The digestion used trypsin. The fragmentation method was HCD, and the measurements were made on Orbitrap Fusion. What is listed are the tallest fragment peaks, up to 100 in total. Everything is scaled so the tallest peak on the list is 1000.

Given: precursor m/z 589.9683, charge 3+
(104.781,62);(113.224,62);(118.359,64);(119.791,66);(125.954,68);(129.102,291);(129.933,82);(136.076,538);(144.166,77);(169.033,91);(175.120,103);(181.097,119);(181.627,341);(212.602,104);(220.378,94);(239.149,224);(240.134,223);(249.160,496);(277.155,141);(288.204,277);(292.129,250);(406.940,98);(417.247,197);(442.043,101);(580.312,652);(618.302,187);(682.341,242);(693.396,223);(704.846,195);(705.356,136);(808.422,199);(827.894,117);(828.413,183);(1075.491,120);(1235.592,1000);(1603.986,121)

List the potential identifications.
IYQKPESNDIYELR
Est. probability: 99%

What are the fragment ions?
1235.592 → y10
580.312 → y4
136.076 → Imm-Y
249.160 → a2
288.204 → y2
292.129 → internal YQ
682.341 → y11^2+
693.396 → y5
808.422 → y6
417.247 → y3
618.302 → y10^2+
277.155 → b2
175.120 → y1